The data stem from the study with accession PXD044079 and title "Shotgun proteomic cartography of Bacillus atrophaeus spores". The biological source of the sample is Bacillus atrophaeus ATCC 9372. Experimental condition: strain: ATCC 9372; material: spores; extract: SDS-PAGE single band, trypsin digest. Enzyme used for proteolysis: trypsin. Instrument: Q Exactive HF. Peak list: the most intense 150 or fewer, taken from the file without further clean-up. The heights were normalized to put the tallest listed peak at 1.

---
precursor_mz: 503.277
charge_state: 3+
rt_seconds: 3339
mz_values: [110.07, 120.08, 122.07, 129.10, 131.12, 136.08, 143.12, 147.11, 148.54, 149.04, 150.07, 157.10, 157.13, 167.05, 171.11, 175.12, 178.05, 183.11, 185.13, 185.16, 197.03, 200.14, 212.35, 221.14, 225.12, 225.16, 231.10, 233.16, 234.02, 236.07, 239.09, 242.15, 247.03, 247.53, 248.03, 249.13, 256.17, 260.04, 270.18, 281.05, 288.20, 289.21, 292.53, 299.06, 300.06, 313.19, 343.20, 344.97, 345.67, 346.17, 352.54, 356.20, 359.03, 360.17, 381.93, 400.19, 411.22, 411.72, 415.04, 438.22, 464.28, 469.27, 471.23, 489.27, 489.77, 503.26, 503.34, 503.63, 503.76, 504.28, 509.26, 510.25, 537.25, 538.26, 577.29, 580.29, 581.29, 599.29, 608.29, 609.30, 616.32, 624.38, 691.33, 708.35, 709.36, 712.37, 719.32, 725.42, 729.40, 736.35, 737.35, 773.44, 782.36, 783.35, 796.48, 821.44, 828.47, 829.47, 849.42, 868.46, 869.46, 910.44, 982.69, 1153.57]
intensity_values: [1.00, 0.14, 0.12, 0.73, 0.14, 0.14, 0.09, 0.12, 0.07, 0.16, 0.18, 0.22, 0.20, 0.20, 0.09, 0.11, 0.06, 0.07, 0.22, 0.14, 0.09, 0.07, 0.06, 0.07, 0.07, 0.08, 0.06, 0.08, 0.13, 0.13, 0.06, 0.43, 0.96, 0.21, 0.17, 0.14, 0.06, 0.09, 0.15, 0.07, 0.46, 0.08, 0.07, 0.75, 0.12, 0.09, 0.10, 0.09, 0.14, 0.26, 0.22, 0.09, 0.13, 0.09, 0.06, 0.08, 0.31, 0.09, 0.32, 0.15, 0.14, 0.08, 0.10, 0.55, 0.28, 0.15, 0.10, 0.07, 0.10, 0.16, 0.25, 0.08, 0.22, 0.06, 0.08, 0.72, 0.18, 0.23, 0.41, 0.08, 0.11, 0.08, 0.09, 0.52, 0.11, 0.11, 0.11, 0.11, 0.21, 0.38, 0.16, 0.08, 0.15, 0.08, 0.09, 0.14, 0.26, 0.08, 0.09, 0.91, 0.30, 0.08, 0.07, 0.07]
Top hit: IAAVTAAKYDTDIR
P(correct): 0.90
Close rivals: nothing close
Modified residues: none | Chemical formula: C66H110N18O22 | Calculated mass: 1506.8042 Da | Intensity explained: 8% | Backbone bonds with an ion: 7 of 13 | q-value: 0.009 | From protein: Pyrrolidone-carboxylate peptidase (pcp, A0ABM5M421) | Residues: 195-208 | Species: Bacillus atrophaeus | Precursor neutral mass: 1506.809 Da | Order taken from the database: I1-A2, T5-A7, Y9-D12
Fragment assignments: y1 (175.12); y2 (288.20); y6 (782.36); y7 (910.44); y10 (1153.57); y10++ (577.29); b2 (185.13); b3 (256.17); a2 (157.13); Y immonium (136.08); y2 13C (289.21)